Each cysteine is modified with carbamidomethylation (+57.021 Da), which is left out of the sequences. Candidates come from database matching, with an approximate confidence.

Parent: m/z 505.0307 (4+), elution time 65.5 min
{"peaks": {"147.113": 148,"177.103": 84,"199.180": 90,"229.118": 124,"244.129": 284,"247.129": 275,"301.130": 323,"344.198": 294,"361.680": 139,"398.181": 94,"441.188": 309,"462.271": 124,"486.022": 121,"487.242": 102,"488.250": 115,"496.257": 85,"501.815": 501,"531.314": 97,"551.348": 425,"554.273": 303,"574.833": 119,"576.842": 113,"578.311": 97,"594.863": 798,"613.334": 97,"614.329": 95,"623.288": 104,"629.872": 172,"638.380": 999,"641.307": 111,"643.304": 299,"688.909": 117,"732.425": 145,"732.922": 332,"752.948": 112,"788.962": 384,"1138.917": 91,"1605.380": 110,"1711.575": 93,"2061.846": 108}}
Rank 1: (+43.01)-PYHLSTSSVFRLVSRPK
Reliability: secure
Alternatives: none in contention
PTMs: carbamylation on the N-terminus
Formula: C91H145N27O25
Calculated monoisotopic mass: 2016.0905 Da
Mass error: +1.6 ppm
Backbone bonds with an ion: 8 of 16
Protein's organism: Homo sapiens
Neutral mass: 2016.094 Da
Stretches of unproven order: P1-H3, F10-P16
Assigned peaks: 147.113 is y1+, 301.130 is YH internal, 441.188 is b3+, 501.815 is y8++, 551.348 is y9++, 554.273 is b4+, 594.863 is y10++, 623.288 is b5-H2O+, 629.872 is y11-NH3++, 638.380 is y11++, 641.307 is b5+, 688.909 is y12++, 732.425 is y13++, 788.962 is y14++

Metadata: Material from Homo sapiens was analysed. Sample details: strain: U2OS; treatment: hydroxyurea; time: 24 h; extract: His10-SUMO-2 conjugate purification (denaturing). Peptides were generated by digestion with trypsin. How were the ions fragmented? By HCD.